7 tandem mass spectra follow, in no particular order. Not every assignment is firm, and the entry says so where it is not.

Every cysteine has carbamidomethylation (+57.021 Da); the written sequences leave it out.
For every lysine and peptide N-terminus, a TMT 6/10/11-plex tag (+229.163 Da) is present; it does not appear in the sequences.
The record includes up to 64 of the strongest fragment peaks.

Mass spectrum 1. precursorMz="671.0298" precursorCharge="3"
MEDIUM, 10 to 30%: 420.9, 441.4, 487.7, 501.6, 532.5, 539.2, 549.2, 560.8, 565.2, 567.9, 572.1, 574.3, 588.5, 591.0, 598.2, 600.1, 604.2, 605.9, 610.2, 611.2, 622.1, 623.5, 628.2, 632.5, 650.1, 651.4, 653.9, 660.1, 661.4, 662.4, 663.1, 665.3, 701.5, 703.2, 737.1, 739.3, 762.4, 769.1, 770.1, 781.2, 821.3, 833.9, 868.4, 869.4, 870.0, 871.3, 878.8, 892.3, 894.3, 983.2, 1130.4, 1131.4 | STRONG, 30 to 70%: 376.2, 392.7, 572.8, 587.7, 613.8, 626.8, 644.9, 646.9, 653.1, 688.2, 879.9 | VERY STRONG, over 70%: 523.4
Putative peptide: KLT(+79.97)FDEEAYK
Reliability: 0.99
Modified residues: phosphorylation on T3
Theoretical neutral mass: 2010.0683 Da
Explained intensity: 32%
Order not shown by the fragments: K1-T3
Ion assignments:
- 376.2: y_1+
- 539.2: y_2+
- 610.2: y_3+
- 739.3: y_4+
- 868.4: y_5+
- 983.2: y_6+
- 1130.4: y_7+
- 441.4: b_3++
- 701.5: b_7++
- 737.1: b_8++
- 392.7: b_3-H3PO4++
- 523.4: b_5-H3PO4++
- 587.7: b_6-H3PO4++
- 688.2: b_8-H3PO4++
- 611.2: y_3+ isotope

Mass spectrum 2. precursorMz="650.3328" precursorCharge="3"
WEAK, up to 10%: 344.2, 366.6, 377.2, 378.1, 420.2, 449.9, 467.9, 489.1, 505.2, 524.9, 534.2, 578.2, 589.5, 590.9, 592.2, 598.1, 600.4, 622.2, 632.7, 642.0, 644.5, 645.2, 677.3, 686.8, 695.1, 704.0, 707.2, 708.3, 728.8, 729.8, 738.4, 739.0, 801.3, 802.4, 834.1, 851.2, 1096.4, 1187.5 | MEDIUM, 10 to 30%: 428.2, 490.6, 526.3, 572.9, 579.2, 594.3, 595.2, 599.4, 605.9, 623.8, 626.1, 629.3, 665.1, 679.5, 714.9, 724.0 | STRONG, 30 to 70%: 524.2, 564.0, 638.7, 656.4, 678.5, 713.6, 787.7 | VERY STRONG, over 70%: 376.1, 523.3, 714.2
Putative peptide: DVNSSS(+79.97)PVM(+15.99)LAFK
Reliability: 0.80
Could also be: DVNSS(+79.97)SPVM(+15.99)LAFK 0.10; DVNS(+79.97)SSPVM(+15.99)LAFK 0.05
The fragments leave the site open.
Ion assignments for the leading candidate:
- 376.1: y_1+
- 523.3: y_2+
- 594.3: y_3+
- 707.2: y_4+
- 645.2: b_4+
- 678.5: b_10++
- 713.6: b_11++
- 787.7: b_12++
- 505.2: y_2-H2O+
- 801.3: b_6-H3PO4+
- 572.9: b_9-H3PO4++
- 629.3: b_10-H3PO4++
- 665.1: b_11-H3PO4++
- 738.4: b_12-H3PO4++
- 449.9: b_7-H3PO4++ or b_6++
- 377.2: y_1+ isotope
- 524.2: y_2+ isotope

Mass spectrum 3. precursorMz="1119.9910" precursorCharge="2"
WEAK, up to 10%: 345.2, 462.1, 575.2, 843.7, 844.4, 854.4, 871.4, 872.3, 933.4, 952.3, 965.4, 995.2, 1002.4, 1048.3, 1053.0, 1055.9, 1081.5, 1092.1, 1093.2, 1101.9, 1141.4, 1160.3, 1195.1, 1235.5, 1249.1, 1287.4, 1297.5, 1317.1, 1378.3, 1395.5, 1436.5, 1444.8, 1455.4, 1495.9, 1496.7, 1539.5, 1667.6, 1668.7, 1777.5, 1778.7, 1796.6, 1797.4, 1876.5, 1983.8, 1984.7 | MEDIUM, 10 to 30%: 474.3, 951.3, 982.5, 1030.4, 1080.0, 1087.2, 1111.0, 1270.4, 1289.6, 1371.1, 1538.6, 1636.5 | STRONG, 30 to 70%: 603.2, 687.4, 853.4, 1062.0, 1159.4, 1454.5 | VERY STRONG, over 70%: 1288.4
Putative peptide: DEEPSGWEEPS(+79.97)PQSISR
Reliability: 0.98
Modified residues: phosphorylation on S11
Theoretical neutral mass: 2237.9681 Da
Explained intensity: 75%
Order not shown by the fragments: P4-G6, P10-S11, P12-Q13, S14-R17
Ion assignments:
- 462.1: y_4+
- 687.4: y_6+
- 951.3: y_8+
- 1080.0: y_9+
- 1395.5: y_11+
- 1636.5: y_14+
- 345.2: b_1+
- 474.3: b_2+
- 603.2: b_3+
- 844.4: b_6+
- 1030.4: b_7+
- 1159.4: b_8+
- 1288.4: b_9+
- 1777.5: b_13+
- 853.4: y_8-H3PO4+
- 933.4: y_8-H2O+
- 982.5: y_9-H3PO4+
- 1297.5: y_11-H3PO4+
- 1538.6: y_14-H3PO4+
- 1667.6: y_15-H3PO4+
- 1796.6: y_16-H3PO4+
- 1141.4: b_8-H2O+
- 1270.4: b_9-H2O+
- 1454.5: b_11-H3PO4+
- 575.2: a_3+
- 1002.4: a_7+
- 1111.0: p-H2O++
- 952.3: y_8+ isotope
- 1160.3: b_8+ isotope
- 1289.6: b_9+ isotope
- 1455.4: b_11-H3PO4+ isotope
- 1668.7: y_15-H3PO4+ isotope
- 1778.7: b_13+ isotope
- 1797.4: y_16-H3PO4+ isotope

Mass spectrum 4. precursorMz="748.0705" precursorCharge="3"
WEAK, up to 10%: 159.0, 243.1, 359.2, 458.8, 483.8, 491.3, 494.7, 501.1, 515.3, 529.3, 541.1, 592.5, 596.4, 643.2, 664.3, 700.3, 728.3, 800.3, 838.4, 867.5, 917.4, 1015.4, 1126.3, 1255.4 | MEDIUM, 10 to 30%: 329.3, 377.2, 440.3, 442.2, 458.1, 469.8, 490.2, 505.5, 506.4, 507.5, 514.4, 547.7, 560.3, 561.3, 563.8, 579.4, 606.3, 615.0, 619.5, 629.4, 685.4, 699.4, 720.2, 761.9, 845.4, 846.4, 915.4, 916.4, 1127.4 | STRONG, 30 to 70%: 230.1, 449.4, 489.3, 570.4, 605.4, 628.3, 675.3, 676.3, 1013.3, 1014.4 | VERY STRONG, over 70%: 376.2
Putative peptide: VLSTS(+79.97)TDLEAAVADALK
Reliability: 0.50
Could also be: VLST(+79.97)STDLEAAVADALK 0.35; VLSTST(+79.97)DLEAAVADALK 0.10; VLS(+79.97)TSTDLEAAVADALK 0.05
The fragments leave the site open.
Ion assignments for the leading candidate:
- 376.2: y_1+
- 489.3: y_2+
- 560.3: y_3+
- 675.3: y_4+
- 845.4: y_6+
- 458.8: y_7++
- 494.7: y_8++
- 442.2: b_2+
- 529.3: b_3+
- 1013.3: b_7+
- 1126.3: b_8+
- 563.8: b_8++
- 1255.4: b_9+
- 628.3: b_9++
- 359.2: y_1-NH3+
- 728.3: y_5-H2O+
- 800.3: b_6-H3PO4+
- 915.4: b_7-H3PO4+
- 579.4: b_9-H3PO4++
- 619.5: b_9-H2O++
- 615.0: b_10-H3PO4++
- 699.4: b_11++ or b_5-H3PO4+
- 377.2: y_1+ isotope
- 490.2: y_2+ isotope

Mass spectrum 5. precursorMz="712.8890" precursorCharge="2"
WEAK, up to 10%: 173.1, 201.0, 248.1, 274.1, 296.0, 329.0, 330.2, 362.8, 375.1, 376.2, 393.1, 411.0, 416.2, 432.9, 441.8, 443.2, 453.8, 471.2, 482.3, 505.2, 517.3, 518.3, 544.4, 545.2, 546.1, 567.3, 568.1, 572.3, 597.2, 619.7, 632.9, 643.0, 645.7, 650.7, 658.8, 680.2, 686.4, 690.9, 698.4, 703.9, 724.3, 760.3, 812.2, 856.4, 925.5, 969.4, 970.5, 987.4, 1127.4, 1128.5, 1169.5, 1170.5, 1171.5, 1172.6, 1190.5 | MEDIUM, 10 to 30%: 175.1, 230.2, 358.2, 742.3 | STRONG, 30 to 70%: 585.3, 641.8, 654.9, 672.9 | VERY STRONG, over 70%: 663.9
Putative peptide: QITTS(+79.97)PITVR
Reliability: 0.90
Could also be: QITT(+79.97)SPITVR 0.10
The fragments leave the site open.
Modified residues: phosphorylation on S5
Theoretical neutral mass: 1423.7639 Da
Explained intensity: 42%
Order not shown by the fragments: T4-S5, P6-I7
Ion assignments for the leading candidate:
- 175.1: y_1+
- 274.1: y_2+
- 375.1: y_3+
- 585.3: y_5+
- 358.2: b_1+
- 471.2: b_2+
- 572.3: b_3+
- 567.3: y_5-H2O+
- 856.4: y_8-H3PO4+
- 969.4: y_9-H3PO4+
- 742.3: b_5-H3PO4+
- 330.2: a_1+
- 443.2: a_2+
- 544.4: a_3+
- 663.9: p-H3PO4++
- 703.9: p-H2O++

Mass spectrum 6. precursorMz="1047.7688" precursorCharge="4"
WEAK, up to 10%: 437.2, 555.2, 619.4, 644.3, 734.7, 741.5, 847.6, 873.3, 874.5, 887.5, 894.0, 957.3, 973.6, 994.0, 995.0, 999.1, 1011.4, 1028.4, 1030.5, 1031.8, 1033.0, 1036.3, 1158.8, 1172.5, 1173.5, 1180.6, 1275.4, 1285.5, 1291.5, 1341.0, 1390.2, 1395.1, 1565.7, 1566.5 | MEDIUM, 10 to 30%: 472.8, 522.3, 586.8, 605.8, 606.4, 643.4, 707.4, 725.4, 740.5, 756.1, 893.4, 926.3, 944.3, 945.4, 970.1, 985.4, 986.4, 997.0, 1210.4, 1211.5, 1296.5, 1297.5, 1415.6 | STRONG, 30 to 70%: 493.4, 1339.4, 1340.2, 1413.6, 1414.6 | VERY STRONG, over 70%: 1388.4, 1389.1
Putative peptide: unknown

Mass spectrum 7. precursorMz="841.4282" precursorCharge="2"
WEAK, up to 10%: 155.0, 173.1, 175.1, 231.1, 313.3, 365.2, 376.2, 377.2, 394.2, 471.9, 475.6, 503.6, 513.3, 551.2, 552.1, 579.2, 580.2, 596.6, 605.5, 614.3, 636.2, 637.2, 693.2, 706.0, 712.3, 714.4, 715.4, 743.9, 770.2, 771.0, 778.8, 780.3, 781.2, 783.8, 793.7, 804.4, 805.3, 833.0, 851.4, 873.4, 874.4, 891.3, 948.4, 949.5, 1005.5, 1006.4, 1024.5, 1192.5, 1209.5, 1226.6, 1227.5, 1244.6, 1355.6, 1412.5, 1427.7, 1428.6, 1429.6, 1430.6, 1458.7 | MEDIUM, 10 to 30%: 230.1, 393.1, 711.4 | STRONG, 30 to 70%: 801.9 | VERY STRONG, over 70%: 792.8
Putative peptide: YWGPAS(+79.97)PTHK
Reliability: 0.95
Modified residues: phosphorylation on S6
Theoretical neutral mass: 1680.8431 Da
Explained intensity: 47%
Order not shown by the fragments: G3-P4
Ion assignments:
- 376.2: y_1+
- 513.3: y_2+
- 614.3: y_3+
- 711.4: y_4+
- 949.5: y_6+
- 393.1: b_1+
- 579.2: b_2+
- 804.4: b_5+
- 780.3: y_5-H3PO4+
- 851.4: y_6-H3PO4+
- 948.4: y_7-H3PO4+
- 1005.5: y_8-H3PO4+
- 873.4: b_6-H3PO4+
- 365.2: a_1+
- 551.2: a_2+
- 792.8: p-H3PO4++
- 377.2: y_1+ isotope

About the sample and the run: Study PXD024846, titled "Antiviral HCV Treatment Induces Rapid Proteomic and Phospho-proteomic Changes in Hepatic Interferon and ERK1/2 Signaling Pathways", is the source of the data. The analysed material came from Homo sapiens. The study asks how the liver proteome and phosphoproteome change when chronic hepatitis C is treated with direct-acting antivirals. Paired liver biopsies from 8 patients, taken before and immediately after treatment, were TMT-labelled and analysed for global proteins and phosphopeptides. Analysis was carried out on Orbitrap Fusion. Fragment tolerance: 0.5 m/z.